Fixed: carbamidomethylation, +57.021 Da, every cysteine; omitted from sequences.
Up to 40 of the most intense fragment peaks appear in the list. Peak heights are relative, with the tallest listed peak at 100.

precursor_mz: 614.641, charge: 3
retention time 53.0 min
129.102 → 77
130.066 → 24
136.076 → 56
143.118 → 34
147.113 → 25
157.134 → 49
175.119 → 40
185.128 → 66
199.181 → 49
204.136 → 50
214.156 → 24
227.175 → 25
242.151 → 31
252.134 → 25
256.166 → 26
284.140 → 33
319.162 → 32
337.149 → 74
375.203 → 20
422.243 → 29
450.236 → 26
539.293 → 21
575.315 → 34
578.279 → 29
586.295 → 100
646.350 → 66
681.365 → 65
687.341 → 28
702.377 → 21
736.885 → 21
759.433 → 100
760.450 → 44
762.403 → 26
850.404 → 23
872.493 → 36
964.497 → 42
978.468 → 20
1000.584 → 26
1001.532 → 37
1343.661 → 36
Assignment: TSLFNSLTGAYTPQEGR - 0.90
Modified residues: none
Formula: C80H124N22O28
Share of listed intensity explained: 17%
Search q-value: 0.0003
Measured neutral mass: 1840.901 Da
Order not fixed by the main ion series: T1-T8, G9-A10, P13-G16
Fragment assignments: 136.076 imm Y; 175.119 y_1; 586.295 y_5; 687.341 y_6; 850.404 y_7; 978.468 y_9

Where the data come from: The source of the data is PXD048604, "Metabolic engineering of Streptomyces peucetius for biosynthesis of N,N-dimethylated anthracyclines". This one is from Streptomyces peucetius subsp. caesius. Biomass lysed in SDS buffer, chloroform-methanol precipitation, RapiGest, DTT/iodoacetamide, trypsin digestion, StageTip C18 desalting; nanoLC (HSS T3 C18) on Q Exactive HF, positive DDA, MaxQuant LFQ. The protease used was trypsin. Precursors were fragmented using HCD; instrument: Q Exactive HF.